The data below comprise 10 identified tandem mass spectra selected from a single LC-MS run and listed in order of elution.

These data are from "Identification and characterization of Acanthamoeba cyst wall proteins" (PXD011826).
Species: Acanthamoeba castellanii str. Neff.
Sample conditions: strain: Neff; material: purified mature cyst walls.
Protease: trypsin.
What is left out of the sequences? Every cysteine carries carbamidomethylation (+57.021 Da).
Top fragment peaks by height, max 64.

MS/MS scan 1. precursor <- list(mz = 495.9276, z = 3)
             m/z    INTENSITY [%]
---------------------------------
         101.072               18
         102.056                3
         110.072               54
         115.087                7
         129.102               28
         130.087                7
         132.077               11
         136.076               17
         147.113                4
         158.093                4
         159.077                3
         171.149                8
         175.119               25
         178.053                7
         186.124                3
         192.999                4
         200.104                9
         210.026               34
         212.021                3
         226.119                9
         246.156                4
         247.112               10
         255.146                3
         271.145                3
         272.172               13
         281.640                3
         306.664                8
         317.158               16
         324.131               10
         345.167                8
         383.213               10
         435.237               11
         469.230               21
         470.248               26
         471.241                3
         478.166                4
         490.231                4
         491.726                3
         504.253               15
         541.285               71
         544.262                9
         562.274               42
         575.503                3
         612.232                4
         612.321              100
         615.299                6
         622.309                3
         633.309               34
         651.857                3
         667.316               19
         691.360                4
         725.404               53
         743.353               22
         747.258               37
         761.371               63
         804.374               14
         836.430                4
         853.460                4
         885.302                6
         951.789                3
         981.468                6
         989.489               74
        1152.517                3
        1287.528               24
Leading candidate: HPQAGAAQLAASHAR
Certainty: confident, 99%
Peak assignments: 101.072 Q immonium, 110.072 H immonium, 158.093 y1-NH3, 159.077 internal AS, 175.119 y1, 200.104 internal QA, 226.119 internal PQ, 246.156 y2, 271.145 y5(2+), 281.640 b6(2+), 306.664 y6(2+), 317.158 b7(2+), 345.167 b3-H2O, 383.213 y3, 470.248 y4, 541.285 y5, 544.262 b6-H2O, 562.274 b6, 612.321 y6, 615.299 b7-H2O, 633.309 b7, 725.404 y7, 743.353 b8-H2O, 761.371 b8, 836.430 y8-NH3, 853.460 y8

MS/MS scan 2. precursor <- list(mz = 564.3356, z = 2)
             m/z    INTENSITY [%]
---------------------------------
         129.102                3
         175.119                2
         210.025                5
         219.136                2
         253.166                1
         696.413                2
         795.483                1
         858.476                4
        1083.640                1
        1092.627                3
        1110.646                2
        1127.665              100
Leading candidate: LRGAQAVVTGR
Certainty: fairly confident, 90%
Peak assignments: 175.119 y1, 253.166 b2-NH3, 696.413 b7, 795.483 b8, 858.476 y9, 1127.665 prec

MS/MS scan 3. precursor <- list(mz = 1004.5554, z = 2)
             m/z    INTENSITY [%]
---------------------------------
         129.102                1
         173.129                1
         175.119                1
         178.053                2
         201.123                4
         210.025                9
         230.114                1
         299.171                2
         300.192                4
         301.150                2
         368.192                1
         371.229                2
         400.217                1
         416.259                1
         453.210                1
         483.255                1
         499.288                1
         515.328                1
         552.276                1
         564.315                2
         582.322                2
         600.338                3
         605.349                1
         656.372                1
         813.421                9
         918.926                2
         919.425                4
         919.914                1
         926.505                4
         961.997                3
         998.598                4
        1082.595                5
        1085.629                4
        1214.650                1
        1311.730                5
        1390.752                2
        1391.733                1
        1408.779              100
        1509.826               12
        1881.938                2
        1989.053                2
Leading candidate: TVVAQTPPESPTATIVIQR
Certainty: confident, 99%
Peak assignments: 173.129 a2, 175.119 y1, 201.123 b2, 230.114 internal QT, 299.171 internal VAQ, 300.192 b3, 301.150 internal AQT, 371.229 b4, 400.217 internal VAQT, 416.259 y3, 499.288 b5, 515.328 y4, 582.322 b6-H2O, 600.338 b6, 656.372 y12(2+), 998.598 y9, 1085.629 y10, 1311.730 y12, 1408.779 y13, 1509.826 y14

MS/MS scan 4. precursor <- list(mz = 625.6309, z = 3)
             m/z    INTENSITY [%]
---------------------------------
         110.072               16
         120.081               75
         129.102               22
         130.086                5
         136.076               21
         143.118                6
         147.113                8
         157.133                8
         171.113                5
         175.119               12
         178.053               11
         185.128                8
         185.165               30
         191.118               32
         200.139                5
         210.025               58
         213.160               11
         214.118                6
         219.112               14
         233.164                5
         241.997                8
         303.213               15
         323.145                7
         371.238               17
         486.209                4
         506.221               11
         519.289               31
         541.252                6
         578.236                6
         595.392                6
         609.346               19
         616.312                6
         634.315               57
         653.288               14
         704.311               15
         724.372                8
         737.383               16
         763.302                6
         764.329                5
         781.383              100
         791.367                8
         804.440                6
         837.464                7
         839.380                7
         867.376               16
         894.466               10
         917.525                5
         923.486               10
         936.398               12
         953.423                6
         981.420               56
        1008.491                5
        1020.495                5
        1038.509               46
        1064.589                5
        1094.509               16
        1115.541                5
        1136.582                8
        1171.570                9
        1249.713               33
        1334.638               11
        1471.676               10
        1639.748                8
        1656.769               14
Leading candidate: AFANHYYNIFDTDRK
Certainty: confident, 99%
Peak assignments: 110.072 H immonium, 120.081 F immonium, 129.102 y1-H2O, 130.086 y1-NH3, 136.076 Y immonium, 147.113 y1, 191.118 a2, 219.112 b2, 303.213 y2, 323.145 internal ANH, 486.209 internal ANHY, 519.289 y4, 541.252 b5, 578.236 internal NHYY, 616.312 y5-H2O, 634.315 y5, 704.311 b6, 781.383 y6, 839.380 a7, 867.376 b7, 894.466 y7, 953.423 a8, 981.420 b8, 1094.509 b9, 1171.570 y9, 1334.638 y10, 1471.676 y11, 1639.748 y13-NH3, 1656.769 y13

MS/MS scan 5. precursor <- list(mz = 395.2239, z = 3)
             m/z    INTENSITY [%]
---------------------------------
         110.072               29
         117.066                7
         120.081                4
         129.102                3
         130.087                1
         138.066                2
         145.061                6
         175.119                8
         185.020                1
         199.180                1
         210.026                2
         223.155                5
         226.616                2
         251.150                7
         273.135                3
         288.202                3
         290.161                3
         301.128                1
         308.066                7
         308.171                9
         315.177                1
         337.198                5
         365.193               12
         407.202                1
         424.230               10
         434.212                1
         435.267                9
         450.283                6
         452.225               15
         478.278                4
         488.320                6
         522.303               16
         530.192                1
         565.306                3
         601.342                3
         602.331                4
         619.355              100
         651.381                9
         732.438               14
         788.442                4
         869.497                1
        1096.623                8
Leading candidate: SGGLHIPSFLR
Certainty: confident, 99%
Peak assignments: 110.072 H immonium, 117.066 a2, 120.081 F immonium, 145.061 b2, 175.119 y1, 223.155 internal LH-CO, 226.616 b5(2+), 251.150 internal LH, 288.202 y2, 308.171 internal GLH, 365.193 internal GGLH, 424.230 a5, 434.212 b5-H2O, 435.267 y3, 452.225 b5, 522.303 y4, 565.306 b6, 601.342 y5-H2O, 602.331 y5-NH3, 619.355 y5, 732.438 y6, 869.497 y7, 1096.623 y10

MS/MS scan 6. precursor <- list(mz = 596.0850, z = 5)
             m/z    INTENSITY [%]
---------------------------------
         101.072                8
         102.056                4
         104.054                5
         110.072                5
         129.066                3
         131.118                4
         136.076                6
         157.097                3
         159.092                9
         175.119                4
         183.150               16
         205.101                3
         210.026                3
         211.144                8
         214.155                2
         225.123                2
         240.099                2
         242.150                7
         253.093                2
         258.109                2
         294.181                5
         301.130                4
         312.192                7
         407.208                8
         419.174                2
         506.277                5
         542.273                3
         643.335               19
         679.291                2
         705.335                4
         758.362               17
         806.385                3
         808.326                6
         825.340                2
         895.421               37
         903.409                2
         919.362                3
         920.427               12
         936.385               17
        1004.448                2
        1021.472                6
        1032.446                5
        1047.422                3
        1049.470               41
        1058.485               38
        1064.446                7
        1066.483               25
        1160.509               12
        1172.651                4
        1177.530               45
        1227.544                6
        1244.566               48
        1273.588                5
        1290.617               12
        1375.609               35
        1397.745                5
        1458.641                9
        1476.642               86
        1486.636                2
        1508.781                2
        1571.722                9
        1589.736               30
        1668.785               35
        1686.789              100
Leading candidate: IQYHYTNEQLPLTMWYHDHVMTR
Certainty: confident, 99%
Peak assignments: 101.072 Q immonium, 102.056 E immonium, 104.054 M immonium, 110.072 H immonium, 136.076 Y immonium, 159.092 W immonium, 175.119 y1, 183.150 internal LP-CO, 211.144 internal LP, 214.155 a2, 225.123 b2-NH3, 240.099 internal EQ-H2O, 242.150 b2, 253.093 internal HD, 258.109 internal EQ, 294.181 internal PLT-H2O, 301.130 internal YH, 312.192 internal PLT, 407.208 y3, 419.174 internal TMW, 506.277 y4, 542.273 b4, 643.335 y5, 705.335 b5, 758.362 y6, 806.385 b6, 895.421 y7, 903.409 b7-NH3, 920.427 b7, 1021.472 a8, 1032.446 b8-NH3, 1049.470 b8, 1058.485 y8, 1160.509 b9-NH3, 1177.530 b9, 1227.544 y9-NH3, 1244.566 y9, 1273.588 b10-NH3, 1290.617 b10, 1375.609 y10, 1458.641 y11-H2O, 1476.642 y11, 1571.722 y12-H2O, 1589.736 y12, 1668.785 y13-H2O, 1686.789 y13

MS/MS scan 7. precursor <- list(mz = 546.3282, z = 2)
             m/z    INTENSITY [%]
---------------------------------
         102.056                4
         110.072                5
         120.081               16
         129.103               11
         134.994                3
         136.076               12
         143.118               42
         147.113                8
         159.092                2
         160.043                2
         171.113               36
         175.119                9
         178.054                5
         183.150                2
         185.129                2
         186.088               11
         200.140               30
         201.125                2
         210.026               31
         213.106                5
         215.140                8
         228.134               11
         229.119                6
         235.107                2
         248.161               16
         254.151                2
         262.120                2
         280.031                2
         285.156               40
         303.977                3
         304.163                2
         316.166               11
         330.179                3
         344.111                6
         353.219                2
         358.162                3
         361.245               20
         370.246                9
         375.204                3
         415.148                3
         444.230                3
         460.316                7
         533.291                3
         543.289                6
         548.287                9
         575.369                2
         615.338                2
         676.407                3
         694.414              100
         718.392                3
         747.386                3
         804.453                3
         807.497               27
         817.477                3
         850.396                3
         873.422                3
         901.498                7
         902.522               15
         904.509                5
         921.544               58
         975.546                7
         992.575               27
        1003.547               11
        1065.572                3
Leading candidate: VANIFSVLTK
Certainty: confident, 99%
Peak assignments: 120.081 F immonium, 129.103 y1-H2O, 143.118 a2, 147.113 y1, 171.113 b2, 186.088 internal AN, 200.140 internal NI-CO, 215.140 internal LT, 228.134 internal NI, 235.107 internal FS, 248.161 y2, 285.156 b3, 361.245 y3, 375.204 internal NIF, 460.316 y4, 676.407 y6-H2O, 694.414 y6, 807.497 y7, 904.509 y8-NH3, 921.544 y8, 975.546 y9-NH3, 992.575 y9

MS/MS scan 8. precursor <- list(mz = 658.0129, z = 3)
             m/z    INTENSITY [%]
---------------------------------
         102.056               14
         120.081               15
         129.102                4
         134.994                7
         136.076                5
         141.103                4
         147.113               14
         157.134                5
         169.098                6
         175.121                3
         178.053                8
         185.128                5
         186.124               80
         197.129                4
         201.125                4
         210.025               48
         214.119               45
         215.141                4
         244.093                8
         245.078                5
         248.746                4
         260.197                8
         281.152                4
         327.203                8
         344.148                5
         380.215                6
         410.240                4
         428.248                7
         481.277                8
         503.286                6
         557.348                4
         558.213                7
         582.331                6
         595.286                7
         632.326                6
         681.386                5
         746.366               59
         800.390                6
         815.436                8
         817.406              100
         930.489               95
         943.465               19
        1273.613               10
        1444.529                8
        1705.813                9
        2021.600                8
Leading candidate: NVLTATVDEVLANENELK
Certainty: confident, 99%
Peak assignments: 102.056 E immonium, 129.102 y1-H2O, 147.113 y1, 157.134 internal LA-CO, 185.128 internal LA, 186.124 a2, 197.129 internal LT-H2O, 201.125 internal TV, 214.119 b2, 215.141 internal LT, 244.093 internal NE, 245.078 internal DE, 260.197 y2, 327.203 b3, 344.148 internal VDE, 410.240 b4-H2O, 428.248 b4, 481.277 b5-H2O, 503.286 y4, 582.331 b6-H2O, 632.326 y5, 681.386 b7-H2O, 746.366 y6, 817.406 y7, 930.489 y8, 943.465 b9

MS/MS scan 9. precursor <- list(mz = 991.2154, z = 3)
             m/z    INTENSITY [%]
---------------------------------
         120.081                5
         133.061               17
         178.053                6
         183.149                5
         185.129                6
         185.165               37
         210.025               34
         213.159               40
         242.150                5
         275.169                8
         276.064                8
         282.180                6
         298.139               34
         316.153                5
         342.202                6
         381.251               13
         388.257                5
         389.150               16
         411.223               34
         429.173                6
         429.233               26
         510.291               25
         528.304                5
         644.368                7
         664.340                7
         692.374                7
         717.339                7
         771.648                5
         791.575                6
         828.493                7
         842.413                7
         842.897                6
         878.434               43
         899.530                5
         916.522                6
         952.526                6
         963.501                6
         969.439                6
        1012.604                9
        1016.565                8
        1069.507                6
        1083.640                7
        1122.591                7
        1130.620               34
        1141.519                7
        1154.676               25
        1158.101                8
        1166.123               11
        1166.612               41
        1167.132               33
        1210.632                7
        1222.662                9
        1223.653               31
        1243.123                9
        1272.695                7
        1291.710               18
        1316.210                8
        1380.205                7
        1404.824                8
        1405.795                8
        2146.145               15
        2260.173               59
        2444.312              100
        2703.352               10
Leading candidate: LVESVLANDQAQLADLHAALAALQQIQK
Certainty: confident, 99%
Peak assignments: 185.129 internal LA, 185.165 a2, 213.159 b2, 242.150 internal QL, 275.169 y2, 342.202 b3, 388.257 y3, 411.223 b4-H2O, 429.173 internal ANDQ, 429.233 b4, 510.291 b5-H2O, 528.304 b5, 644.368 y5, 828.493 y7, 899.530 y8, 916.522 y17(2+), 1012.604 y9, 1083.640 y10, 1122.591 b11-H2O, 1130.620 y21(2+), 1154.676 y11, 1166.123 y22(2+), 1222.662 y23(2+), 1404.824 y13, 2146.145 y20, 2260.173 y21, 2444.312 y23

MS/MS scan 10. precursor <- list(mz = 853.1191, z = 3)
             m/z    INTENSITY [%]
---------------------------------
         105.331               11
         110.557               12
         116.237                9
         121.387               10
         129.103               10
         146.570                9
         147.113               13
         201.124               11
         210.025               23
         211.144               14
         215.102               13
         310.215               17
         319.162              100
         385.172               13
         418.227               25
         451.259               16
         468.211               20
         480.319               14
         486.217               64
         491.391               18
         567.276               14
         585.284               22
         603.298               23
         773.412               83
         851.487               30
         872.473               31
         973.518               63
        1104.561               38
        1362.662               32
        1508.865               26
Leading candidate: VDSTTVPLVGLLEEMTVNQLVGDK
Certainty: fairly confident, 90%
Peak assignments: 129.103 y1-H2O, 147.113 y1, 201.124 internal TV, 211.144 internal PL, 215.102 b2, 319.162 y3, 385.172 b4-H2O, 418.227 y4, 480.319 internal PLVGL, 486.217 b5-H2O, 585.284 b6-H2O, 603.298 b6, 773.412 y7, 872.473 y8, 973.518 y9, 1104.561 y10, 1362.662 y12